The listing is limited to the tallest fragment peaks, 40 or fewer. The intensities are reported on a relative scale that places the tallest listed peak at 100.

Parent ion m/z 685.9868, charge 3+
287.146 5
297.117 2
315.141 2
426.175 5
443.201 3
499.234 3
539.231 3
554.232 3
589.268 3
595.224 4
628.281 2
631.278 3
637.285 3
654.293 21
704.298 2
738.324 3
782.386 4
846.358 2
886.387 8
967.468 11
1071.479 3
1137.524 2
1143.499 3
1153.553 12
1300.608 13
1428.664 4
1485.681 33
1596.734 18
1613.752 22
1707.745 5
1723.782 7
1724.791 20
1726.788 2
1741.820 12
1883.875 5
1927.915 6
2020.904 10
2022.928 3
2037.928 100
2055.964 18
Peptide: QWQQGQFWGQKPWSQH, 0.99
Modifications: none; Elemental formula: C96H126N28O24; Calculated mass: 2054.9500 Da; Mass error: -5.5 ppm; Precursor neutral mass: 2054.939 Da; Residues the ladder does not order: G9-Q10, P12-H16
Marked peaks:
- a2, 287.146
- b2, 315.141
- b3-NH3, 426.175
- b3, 443.201
- internal-PWSQ, 499.234
- y4-H2O, 539.231
- b4-NH3, 554.232
- b5, 628.281
- y5-NH3, 637.285
- y5, 654.293
- b6-H2O, 738.324
- y6, 782.386
- b7-NH3, 886.387
- y8, 967.468
- b8-H2O, 1071.479
- y9, 1153.553
- y10, 1300.608
- y11, 1428.664
- y12, 1485.681
- y13-NH3, 1596.734
- y13, 1613.752
- y14-H2O, 1723.782
- y14-NH3, 1724.791
- y14, 1741.820
- b15-NH3, 1883.875
- y15, 1927.915
- p, 2055.964

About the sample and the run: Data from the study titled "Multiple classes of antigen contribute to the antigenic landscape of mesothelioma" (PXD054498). Organism of origin: Homo sapiens. Pleural effusion cells lysed; HLA class I complexes immunoprecipitated with W6/32 on Protein A resin, eluted with 10% acetic acid, filtered through a 5 kDa cutoff; Evosep One Whisper 20 SPD, timsTOF Pro 2 DDA with iRT peptides. Sample conditions: material: pleural effusion cells; clinical group: epithelioid malignant pleural mesothelioma; extract: HLA class I peptides (W6/32 immunoprecipitation). Undigested sample; no protease applied. The measurements were made on Bruker Daltonics timsTOF series.